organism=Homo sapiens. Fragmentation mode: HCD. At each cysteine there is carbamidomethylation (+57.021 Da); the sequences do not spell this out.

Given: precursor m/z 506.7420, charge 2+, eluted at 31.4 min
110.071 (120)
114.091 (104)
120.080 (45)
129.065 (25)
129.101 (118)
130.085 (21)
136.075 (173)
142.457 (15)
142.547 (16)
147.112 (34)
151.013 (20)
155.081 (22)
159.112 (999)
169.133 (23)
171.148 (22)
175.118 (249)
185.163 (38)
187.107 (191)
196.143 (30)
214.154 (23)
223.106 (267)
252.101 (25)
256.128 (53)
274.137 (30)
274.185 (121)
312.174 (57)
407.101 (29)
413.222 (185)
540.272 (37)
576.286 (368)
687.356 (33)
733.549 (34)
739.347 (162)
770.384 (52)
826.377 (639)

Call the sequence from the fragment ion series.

With a charge of 2+, the precursor at m/z 506.7420 amounts to 1011.469 Da as a neutral molecule.

Here is the y series, read from the C-terminus and starting from water plus a proton (19.018):
y1 175.118: +156.100 = R
y2 312.174: +137.056 = H
y3 413.222: +101.048 = T
y4 576.286: +163.064 = Y
y5 739.347: +163.061 = Y
y6 826.377: +87.030 = S
MH+ exceeds the last y ion by 186.10, corresponding to maybe S + V; order not shown

b series | from N-terminus | start H+ (1.007):
b2 187.107: +186.100 = maybe S + V; order not shown
b3 274.137: +87.030 = S

What the steps support is {186.100}SYYTHR; they leave the rest open.

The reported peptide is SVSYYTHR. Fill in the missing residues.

Gap 186.100 -> SV (186.100)
Peptide mass: 1011.477 Da (calculated).

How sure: 0.99
Identified fragments: 175.118 y1, 312.174 y2, 413.222 y3, 576.286 y4, 739.347 y5, 826.377 y6, 187.107 b2, 274.137 b3, 256.128 b3-H2O, 159.112 a2, 110.071 H immonium, 136.075 Y immonium